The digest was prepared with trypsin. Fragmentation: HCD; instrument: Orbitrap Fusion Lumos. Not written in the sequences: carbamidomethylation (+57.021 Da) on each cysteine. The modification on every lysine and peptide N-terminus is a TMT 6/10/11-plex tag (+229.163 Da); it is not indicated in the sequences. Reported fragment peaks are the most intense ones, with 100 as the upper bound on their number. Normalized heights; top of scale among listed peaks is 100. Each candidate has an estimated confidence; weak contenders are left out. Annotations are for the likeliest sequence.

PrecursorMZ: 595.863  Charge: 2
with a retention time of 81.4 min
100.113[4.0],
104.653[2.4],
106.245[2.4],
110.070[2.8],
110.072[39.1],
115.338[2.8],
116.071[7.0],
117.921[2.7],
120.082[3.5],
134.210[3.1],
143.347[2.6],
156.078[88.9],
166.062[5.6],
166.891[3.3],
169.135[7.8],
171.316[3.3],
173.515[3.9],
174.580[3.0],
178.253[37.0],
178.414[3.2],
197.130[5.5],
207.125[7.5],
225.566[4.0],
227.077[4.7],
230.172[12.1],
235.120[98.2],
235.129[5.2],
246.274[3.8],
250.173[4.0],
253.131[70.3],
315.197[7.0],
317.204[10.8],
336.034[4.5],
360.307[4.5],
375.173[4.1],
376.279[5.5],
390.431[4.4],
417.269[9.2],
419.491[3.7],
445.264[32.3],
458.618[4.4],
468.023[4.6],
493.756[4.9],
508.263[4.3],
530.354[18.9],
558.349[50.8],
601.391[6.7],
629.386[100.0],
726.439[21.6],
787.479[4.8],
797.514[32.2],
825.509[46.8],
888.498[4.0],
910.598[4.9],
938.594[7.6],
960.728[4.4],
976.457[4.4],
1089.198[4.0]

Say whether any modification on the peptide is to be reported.
No.

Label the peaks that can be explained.
- 156.078: y1 +H
- 253.131: y2 +P
- 317.204: b1 +S
- 445.264: b2 +Q
- 558.349: b3 +L
- 629.386: b4 +A
- 726.439: b5 +P
- 825.509: b6 +V
- 938.594: b7 +I
- 235.120: y2-H2O
- 417.269: a2
- 530.354: a3
- 601.391: a4
- 797.514: a6
- 910.598: a7
- 169.135: internal PV-CO
- 197.130: internal PV
- 110.072: imm H
- 230.172: whole tag

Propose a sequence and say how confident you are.
* SQLAPVIPH (confidence 99%)

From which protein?
Oxidoreductase/nitrogenase component 1 (Dhaf_1817, B8FQH1), residues 274 to 282.

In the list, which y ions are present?
y1 and y2.

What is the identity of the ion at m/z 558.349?
You are looking at b3 at m/z 558.349, which corresponds to the first 3 residues (SQL), charge 1+.